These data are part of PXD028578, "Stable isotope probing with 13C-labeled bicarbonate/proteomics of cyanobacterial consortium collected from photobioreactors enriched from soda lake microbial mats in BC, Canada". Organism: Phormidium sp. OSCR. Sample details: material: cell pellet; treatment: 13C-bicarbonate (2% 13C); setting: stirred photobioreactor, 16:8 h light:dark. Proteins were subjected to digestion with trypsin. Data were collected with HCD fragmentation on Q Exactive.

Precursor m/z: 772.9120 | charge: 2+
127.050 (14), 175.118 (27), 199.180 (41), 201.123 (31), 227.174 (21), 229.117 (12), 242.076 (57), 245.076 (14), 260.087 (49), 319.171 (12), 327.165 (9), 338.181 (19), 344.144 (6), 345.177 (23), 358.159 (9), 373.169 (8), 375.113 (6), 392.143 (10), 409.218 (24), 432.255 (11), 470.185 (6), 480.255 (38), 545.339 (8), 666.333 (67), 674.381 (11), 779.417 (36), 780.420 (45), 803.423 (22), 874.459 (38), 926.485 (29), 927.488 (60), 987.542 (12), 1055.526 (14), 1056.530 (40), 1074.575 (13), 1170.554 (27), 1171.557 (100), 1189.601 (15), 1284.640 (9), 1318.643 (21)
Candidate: LLEDSLAEEILSGR
Match confidence: almost certain
Close rivals: none in contention
Mods: none; Elemental formula: C66H113N17O25; Mass error: +0.1 ppm; Bond coverage: 11 of 13; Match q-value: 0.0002; Order taken from the database: S12-G13
Assigned peaks:
127.050 14 unassigned
175.118 27 y(1)
199.180 41 a(2)
201.123 31 unassigned
227.174 21 b(2)
229.117 12 unassigned
242.076 57 unassigned
245.076 14 unassigned
260.087 49 unassigned
319.171 12 y(3)
327.165 9 unassigned
338.181 19 unassigned
344.144 6 unassigned
345.177 23 unassigned
358.159 9 internal LED
373.169 8 unassigned
375.113 6 unassigned
392.143 10 unassigned
409.218 24 unassigned
432.255 11 y(4)
470.185 6 unassigned
480.255 38 unassigned
545.339 8 y(5)
666.333 67 unassigned
674.381 11 y(6)
779.417 36 unassigned
780.420 45 unassigned
803.423 22 y(7)
874.459 38 y(8)
926.485 29 unassigned
927.488 60 unassigned
987.542 12 y(9)
1055.526 14 unassigned
1056.530 40 unassigned
1074.575 13 y(10)
1170.554 27 unassigned
1171.557 100 unassigned
1189.601 15 y(11)
1284.640 9 unassigned
1318.643 21 y(12)